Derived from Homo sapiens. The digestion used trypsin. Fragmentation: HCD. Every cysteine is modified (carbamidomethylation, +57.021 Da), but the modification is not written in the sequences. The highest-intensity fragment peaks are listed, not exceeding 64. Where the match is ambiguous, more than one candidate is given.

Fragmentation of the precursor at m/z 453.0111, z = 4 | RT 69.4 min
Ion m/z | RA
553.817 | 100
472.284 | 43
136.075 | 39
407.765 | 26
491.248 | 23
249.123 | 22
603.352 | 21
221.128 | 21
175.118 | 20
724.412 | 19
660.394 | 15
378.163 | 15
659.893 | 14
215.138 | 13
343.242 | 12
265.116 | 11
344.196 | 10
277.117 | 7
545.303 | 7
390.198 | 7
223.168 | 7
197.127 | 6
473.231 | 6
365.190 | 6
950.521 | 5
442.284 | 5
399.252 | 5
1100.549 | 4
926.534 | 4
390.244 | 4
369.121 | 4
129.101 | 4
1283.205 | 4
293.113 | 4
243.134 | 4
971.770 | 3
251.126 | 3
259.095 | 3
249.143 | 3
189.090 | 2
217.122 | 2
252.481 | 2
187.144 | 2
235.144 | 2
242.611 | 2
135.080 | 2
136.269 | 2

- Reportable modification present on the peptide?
  Nope.

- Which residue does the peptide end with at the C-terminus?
  R, arginine.

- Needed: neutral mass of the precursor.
  1808.015 Da; that is (m/z − 1.00728) times 4.

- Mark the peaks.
  y1 175.12, y5++ 343.24, y6++ 407.77, y7++ 472.28, y8++ 553.82, y9++ 603.35, y10++ 659.89, y11++ 724.41, b2 215.14, b4 491.25, y3-NH3 442.28, y6-NH3++ 399.25, y7-NH3 926.53, y8-NH3++ 545.30, b2-H2O 197.13, b3-H2O 344.20, a2 187.14, TF-CO internal 221.13, EL internal 243.13, TF internal 249.12, YE-CO internal 265.12, FE internal 277.12, YE internal 293.11, TFE internal 378.16, FEL internal 390.20, immonium Y 136.08, y10++ iso1 660.39

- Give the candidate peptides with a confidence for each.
  ITFELVYEELLKRR
Assignment confidence: very strong, 99%

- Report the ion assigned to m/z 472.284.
  The annotation at m/z 472.284 is y7++, which stands for the last 7 residues (EELLKRR), charge 2+.

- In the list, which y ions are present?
  y1, y5, y6, y7, y8, y9, y10 and y11.

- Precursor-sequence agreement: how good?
  The theoretical value, m/z 453.0122, yields a relative error of -2.4 ppm.